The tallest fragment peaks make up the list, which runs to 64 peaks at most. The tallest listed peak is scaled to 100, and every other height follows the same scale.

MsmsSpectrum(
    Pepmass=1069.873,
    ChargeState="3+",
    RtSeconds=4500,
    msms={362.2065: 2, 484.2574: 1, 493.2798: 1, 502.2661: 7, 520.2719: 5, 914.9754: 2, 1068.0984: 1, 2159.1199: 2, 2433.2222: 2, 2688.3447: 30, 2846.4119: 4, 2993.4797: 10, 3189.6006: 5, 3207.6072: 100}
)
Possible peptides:
  TLFSAPGTSTSSEIPLEEQKEMGLTDGLIR (confidence 0.60)
Marked peaks: 362.2065 = b3; 502.2661 = b5-H2O; 520.2719 = b5; 914.9754 = y16^2+; 2433.2222 = y22; 2688.3447 = y25; 2846.4119 = y27; 2993.4797 = y28; 3207.6072 = prec

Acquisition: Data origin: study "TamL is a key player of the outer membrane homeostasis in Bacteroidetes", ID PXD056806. Sample organism: Flavobacterium johnsoniae. Sample details: medium: CYE medium. Protein cleavage by trypsin. The mass spectrometer used for acquisition was timsTOF Pro.